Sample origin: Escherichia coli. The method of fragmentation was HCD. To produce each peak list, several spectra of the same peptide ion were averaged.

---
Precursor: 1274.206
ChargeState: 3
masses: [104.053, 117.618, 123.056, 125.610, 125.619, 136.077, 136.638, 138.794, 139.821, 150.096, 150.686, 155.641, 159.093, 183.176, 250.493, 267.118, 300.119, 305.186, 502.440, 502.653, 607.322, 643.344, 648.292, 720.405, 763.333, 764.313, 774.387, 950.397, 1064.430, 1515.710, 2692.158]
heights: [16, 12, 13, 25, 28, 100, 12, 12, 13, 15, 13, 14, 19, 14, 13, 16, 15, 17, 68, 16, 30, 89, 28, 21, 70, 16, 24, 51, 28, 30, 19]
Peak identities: y3+ +GTK (305.186); y7+ (764.313); y8+ +W (950.397); y9+ +N (1064.430); b6+ (607.322); b7+ +I (720.405); b14++ (763.333); imm(M) (104.053); imm(Y) (136.077); imm(W) (159.093)
Likeliest peptide: ILDHGAISMGDNWDMMYVGMYQDINWDNDN[+0.9840]GTK - 55%